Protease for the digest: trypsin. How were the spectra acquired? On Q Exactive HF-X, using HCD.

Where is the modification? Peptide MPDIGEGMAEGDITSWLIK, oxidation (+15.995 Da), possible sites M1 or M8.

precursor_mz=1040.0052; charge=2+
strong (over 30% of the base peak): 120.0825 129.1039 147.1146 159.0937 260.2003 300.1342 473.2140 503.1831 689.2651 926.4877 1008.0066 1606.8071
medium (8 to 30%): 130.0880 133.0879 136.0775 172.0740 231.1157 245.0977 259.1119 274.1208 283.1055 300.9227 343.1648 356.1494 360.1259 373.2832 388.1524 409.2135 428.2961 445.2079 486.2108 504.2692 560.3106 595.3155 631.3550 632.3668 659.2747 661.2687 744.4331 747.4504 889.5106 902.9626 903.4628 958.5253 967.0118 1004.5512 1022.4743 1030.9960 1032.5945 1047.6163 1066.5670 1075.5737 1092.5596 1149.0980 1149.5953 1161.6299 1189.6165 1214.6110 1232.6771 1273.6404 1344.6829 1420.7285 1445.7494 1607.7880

Take b_4 at 473.2140, y_13 at 1420.7285 and y_15 at 1606.8071: this evidence fits M1 and not M8. It sits on M1: M[+15.9949]PDIGEGMAEGDITSWLIK.

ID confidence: 0.99
Peaks accounted for: 147.1146: y_1, 260.2003: y_2, 373.2832: y_3, 747.4504: y_6, 1032.5945: y_9, 1161.6299: y_10, 1232.6771: y_11, 1420.7285: y_13, 1606.8071: y_15, 245.0977: b_2, 360.1259: b_3, 473.2140: b_4, 659.2747: b_6, 129.1039: y_1-H2O, 130.0880: y_1-NH3, 958.5253: y_8-NH3, 409.2135: b_4-CH4SO, 1008.0066: precursor-CH4SO++, 1030.9960: precursor-H2O++, 159.0937: immonium W